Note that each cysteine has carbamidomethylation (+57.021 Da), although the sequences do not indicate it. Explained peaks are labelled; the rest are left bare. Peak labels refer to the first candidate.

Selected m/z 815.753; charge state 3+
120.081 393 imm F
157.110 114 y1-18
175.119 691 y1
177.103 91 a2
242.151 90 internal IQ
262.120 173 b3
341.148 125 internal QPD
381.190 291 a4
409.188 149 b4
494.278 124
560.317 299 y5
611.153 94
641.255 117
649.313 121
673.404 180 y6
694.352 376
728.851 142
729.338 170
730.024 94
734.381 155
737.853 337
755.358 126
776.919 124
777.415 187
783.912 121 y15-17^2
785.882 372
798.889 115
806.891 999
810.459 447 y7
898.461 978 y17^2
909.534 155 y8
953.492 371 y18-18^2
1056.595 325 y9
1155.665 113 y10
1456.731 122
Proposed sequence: GFGFIQPDQGGADVFVHISAVQR
Confidence: 90%
Runners-up: none close
Source protein: Cold-shock family protein (BruAb1_1486, Q57C20)
Taxon: Brucella abortus
Residues whose order the peaks leave open: G1-G3, I5-Q6, P7-D13, S19-Q22

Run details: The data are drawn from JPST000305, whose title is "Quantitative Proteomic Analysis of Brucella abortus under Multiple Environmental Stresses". organism=Brucella abortus. Brucella abortus was exposed for 3 h to seven single stresses (serum, nutrient starvation, acid/heat/salt/osmotic, peroxide/nitric oxide, oxygen deficiency, iron limitation, polymyxin B) and a combined multi-stress, then compared with a control grown in tryptic soy broth. Label-free proteomics quantified the proteome changes, with two biological and two technical replicates per condition. Experimental condition: strain: 104-M; material: cells. Proteins were digested with trypsin. Instrument | Q Exactive.